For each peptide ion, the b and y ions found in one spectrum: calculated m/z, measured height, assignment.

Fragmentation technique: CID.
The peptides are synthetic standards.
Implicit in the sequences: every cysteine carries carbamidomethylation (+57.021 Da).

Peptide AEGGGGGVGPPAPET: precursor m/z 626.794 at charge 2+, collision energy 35
#1 Mz 201.0870 Int 1 "b2"
#2 Mz 249.1081 Int 1 "y2"
#3 Mz 258.1085 Int 1 "b3"
#4 Mz 315.1299 Int 1 "b4"
#5 Mz 346.1609 Int 54 "y3"
#6 Mz 372.1514 Int 1 "b5"
#7 Mz 417.1980 Int 1 "y4"
#8 Mz 429.1729 Int 2 "b6"
#9 Mz 486.1943 Int 2 "b7"
#10 Mz 514.2507 Int 1 "y5"
#11 Mz 585.2627 Int 48 "b8"
#12 Mz 611.3035 Int 23 "y6"
#13 Mz 642.2842 Int 13 "b9"
#14 Mz 668.3250 Int 54 "y7"
#15 Mz 739.3369 Int 1 "b10"
#16 Mz 767.3934 Int 2 "y8"
#17 Mz 824.4149 Int 3 "y9"
#18 Mz 836.3897 Int 1 "b11"
#19 Mz 881.4363 Int 2 "y10"
#20 Mz 907.4268 Int 100 "b12"
#21 Mz 938.4578 Int 2 "y11"
#22 Mz 995.4792 Int 1 "y12"
#23 Mz 1004.4796 Int 1 "b13"
#24 Mz 1052.5007 Int 1 "y13"
#25 Mz 1133.5222 Int 4 "b14"
#26 Mz 1181.5433 Int 1 "y14"

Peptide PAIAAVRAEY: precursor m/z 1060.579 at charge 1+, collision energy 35
#1 Mz 311.1237 Int 3 "y2"
#2 Mz 353.2183 Int 6 "b4"
#3 Mz 382.1609 Int 1 "y3"
#4 Mz 424.2554 Int 19 "b5"
#5 Mz 523.3239 Int 12 "b6"
#6 Mz 538.2620 Int 5 "y4"
#7 Mz 637.3304 Int 8 "y5"
#8 Mz 679.4250 Int 38 "b7"
#9 Mz 708.3675 Int 8 "y6"
#10 Mz 750.4621 Int 12 "b8"
#11 Mz 779.4046 Int 6 "y7"
#12 Mz 879.5047 Int 100 "b9"
#13 Mz 892.4887 Int 4 "y8"
#14 Mz 963.5258 Int 3 "y9"

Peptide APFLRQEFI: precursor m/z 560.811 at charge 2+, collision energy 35
#1 Mz 169.0972 Int 4 "b2"
#2 Mz 279.1703 Int 29 "y2"
#3 Mz 293.1790 Int 1 "b5++"
#4 Mz 316.1656 Int 8 "b3"
#5 Mz 346.6899 Int 1 "y5++"
#6 Mz 357.2083 Int 2 "b6++"
#7 Mz 403.2320 Int 1 "y6++"
#8 Mz 408.2129 Int 4 "y3"
#9 Mz 421.7296 Int 18 "b7++"
#10 Mz 429.2496 Int 8 "b4"
#11 Mz 476.7662 Int 21 "y7++"
#12 Mz 495.2638 Int 100 "b8++"
#13 Mz 525.2925 Int 87 "y8++"
#14 Mz 536.2715 Int 4 "y4"
#15 Mz 585.3508 Int 12 "b5"
#16 Mz 692.3726 Int 28 "y5"
#17 Mz 713.4093 Int 9 "b6"
#18 Mz 805.4567 Int 22 "y6"
#19 Mz 842.4519 Int 50 "b7"
#20 Mz 952.5251 Int 30 "y7"
#21 Mz 989.5203 Int 22 "b8"
#22 Mz 1049.5779 Int 1 "y8"

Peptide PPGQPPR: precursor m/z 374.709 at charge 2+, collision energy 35
#1 Mz 175.1190 Int 31 "y1"
#2 Mz 195.1128 Int 29 "b2"
#3 Mz 249.1452 Int 3 "y4++"
#4 Mz 252.1343 Int 3 "b3"
#5 Mz 272.1717 Int 10 "y2"
#6 Mz 277.6559 Int 5 "y5++"
#7 Mz 326.1823 Int 100 "y6++"
#8 Mz 369.2245 Int 39 "y3"
#9 Mz 380.1928 Int 3 "b4"
#10 Mz 477.2456 Int 18 "b5"
#11 Mz 497.2831 Int 8 "y4"
#12 Mz 554.3045 Int 29 "y5"
#13 Mz 574.2984 Int 1 "b6"
#14 Mz 651.3573 Int 34 "y6"

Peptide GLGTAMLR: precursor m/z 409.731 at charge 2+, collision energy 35
#1 Mz 171.1128 Int 7 "b2"
#2 Mz 175.1190 Int 3 "y1"
#3 Mz 228.1343 Int 1 "b3"
#4 Mz 288.2030 Int 2 "y2"
#5 Mz 296.1678 Int 2 "y5++"
#6 Mz 324.6785 Int 2 "y6++"
#7 Mz 329.1819 Int 5 "b4"
#8 Mz 381.2206 Int 13 "y7++"
#9 Mz 400.2191 Int 100 "b5"
#10 Mz 419.2435 Int 5 "y3"
#11 Mz 490.2806 Int 7 "y4"
#12 Mz 531.2595 Int 1 "b6"
#13 Mz 591.3283 Int 3 "y5"
#14 Mz 644.3436 Int 1 "b7"
#15 Mz 648.3497 Int 23 "y6"
#16 Mz 761.4338 Int 1 "y7"

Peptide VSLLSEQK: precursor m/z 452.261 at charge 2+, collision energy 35
#1 Mz 147.1128 Int 2 "y1"
#2 Mz 187.1077 Int 31 "b2"
#3 Mz 246.1266 Int 1 "y4++"
#4 Mz 275.1714 Int 6 "y2"
#5 Mz 300.1918 Int 13 "b3"
#6 Mz 302.6687 Int 1 "y5++"
#7 Mz 359.2107 Int 20 "y6++"
#8 Mz 402.7267 Int 2 "y7++"
#9 Mz 404.2140 Int 9 "y3"
#10 Mz 413.2758 Int 28 "b4"
#11 Mz 491.2460 Int 78 "y4"
#12 Mz 500.3079 Int 2 "b5"
#13 Mz 604.3301 Int 71 "y5"
#14 Mz 629.3505 Int 4 "b6"
#15 Mz 717.4141 Int 100 "y6"
#16 Mz 757.4091 Int 5 "b7"
#17 Mz 804.4462 Int 29 "y7"

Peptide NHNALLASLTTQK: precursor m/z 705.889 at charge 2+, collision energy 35
#1 Mz 252.1091 Int 42 "b2"
#2 Mz 275.1714 Int 3 "y2"
#3 Mz 332.1823 Int 5 "b6++"
#4 Mz 339.1951 Int 1 "y6++"
#5 Mz 366.1520 Int 14 "b3"
#6 Mz 376.2191 Int 17 "y3"
#7 Mz 411.2169 Int 4 "b8++"
#8 Mz 431.2556 Int 3 "y8++"
#9 Mz 437.1891 Int 28 "b4"
#10 Mz 477.2667 Int 26 "y4"
#11 Mz 518.2827 Int 7 "b10++"
#12 Mz 523.3162 Int 6 "y10++"
#13 Mz 550.2732 Int 43 "b5"
#14 Mz 580.3377 Int 3 "y11++"
#15 Mz 590.3508 Int 17 "y5"
#16 Mz 632.8359 Int 11 "b12++"
#17 Mz 648.8671 Int 64 "y12++"
#18 Mz 663.3573 Int 46 "b6"
#19 Mz 677.3828 Int 83 "y6"
#20 Mz 734.3944 Int 33 "b7"
#21 Mz 748.4199 Int 91 "y7"
#22 Mz 821.4265 Int 13 "b8"
#23 Mz 861.5040 Int 100 "y8"
#24 Mz 934.5105 Int 12 "b9"
#25 Mz 974.5881 Int 67 "y9"
#26 Mz 1035.5582 Int 11 "b10"
#27 Mz 1045.6252 Int 68 "y10"
#28 Mz 1136.6058 Int 4 "b11"
#29 Mz 1159.6681 Int 94 "y11"
#30 Mz 1264.6644 Int 8 "b12"
#31 Mz 1296.7271 Int 1 "y12"

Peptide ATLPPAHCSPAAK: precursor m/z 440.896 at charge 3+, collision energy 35
#1 Mz 145.0972 Int 2 "y3++"
#2 Mz 147.1128 Int 1 "y1"
#3 Mz 173.0921 Int 6 "b2"
#4 Mz 218.1499 Int 1 "y2"
#5 Mz 237.1396 Int 1 "y5++"
#6 Mz 286.1761 Int 1 "b3"
#7 Mz 289.1870 Int 1 "y3"
#8 Mz 317.1549 Int 1 "y6++"
#9 Mz 344.6925 Int 1 "b7++"
#10 Mz 383.2289 Int 1 "b4"
#11 Mz 385.6843 Int 1 "y7++"
#12 Mz 386.2398 Int 1 "y4"
#13 Mz 424.7078 Int 1 "b8++"
#14 Mz 468.2238 Int 1 "b9++"
#15 Mz 469.7293 Int 2 "y9++"
#16 Mz 473.2718 Int 1 "y5"
#17 Mz 480.2816 Int 1 "b5"
#18 Mz 516.7502 Int 1 "b10++"
#19 Mz 518.2557 Int 100 "y10++"
#20 Mz 551.3188 Int 90 "b6"
#21 Mz 552.2687 Int 30 "b11++"
#22 Mz 574.7977 Int 48 "y11++"
#23 Mz 587.7873 Int 2 "b12++"
#24 Mz 625.3215 Int 3 "y12++"
#25 Mz 633.3025 Int 1 "y6"
#26 Mz 770.3614 Int 1 "y7"
#27 Mz 841.3985 Int 1 "y8"
#28 Mz 938.4512 Int 1 "y9"

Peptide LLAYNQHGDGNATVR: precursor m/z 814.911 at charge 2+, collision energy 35
#1 Mz 227.1754 Int 1 "b2"
#2 Mz 274.1874 Int 3 "y2"
#3 Mz 298.2125 Int 5 "b3"
#4 Mz 366.6854 Int 1 "y7++"
#5 Mz 375.2350 Int 8 "y3"
#6 Mz 395.1961 Int 1 "y8++"
#7 Mz 446.2722 Int 9 "y4"
#8 Mz 449.2325 Int 1 "b8++"
#9 Mz 461.2758 Int 1 "b4"
#10 Mz 463.7256 Int 5 "y9++"
#11 Mz 527.7549 Int 1 "y10++"
#12 Mz 535.2567 Int 1 "b10++"
#13 Mz 560.3151 Int 6 "y5"
#14 Mz 575.3188 Int 4 "b5"
#15 Mz 584.7763 Int 23 "y11++"
#16 Mz 592.2782 Int 14 "b11++"
#17 Mz 617.3365 Int 62 "y6"
#18 Mz 627.7968 Int 2 "b12++"
#19 Mz 666.3080 Int 49 "y12++"
#20 Mz 678.3206 Int 4 "b13++"
#21 Mz 701.8265 Int 89 "y13++"
#22 Mz 703.3774 Int 33 "b6"
#23 Mz 732.3635 Int 16 "y7"
#24 Mz 758.3686 Int 20 "y14++"
#25 Mz 789.3849 Int 95 "y8"
#26 Mz 840.4363 Int 30 "b7"
#27 Mz 897.4577 Int 9 "b8"
#28 Mz 926.4438 Int 100 "y9"
#29 Mz 1012.4847 Int 37 "b9"
#30 Mz 1054.5024 Int 18 "y10"
#31 Mz 1069.5061 Int 3 "b10"
#32 Mz 1168.5454 Int 29 "y11"
#33 Mz 1183.5491 Int 8 "b11"
#34 Mz 1254.5862 Int 22 "b12"
#35 Mz 1331.6086 Int 7 "y12"
#36 Mz 1355.6339 Int 1 "b13"
#37 Mz 1402.6459 Int 7 "y13"
#38 Mz 1454.7023 Int 9 "b14"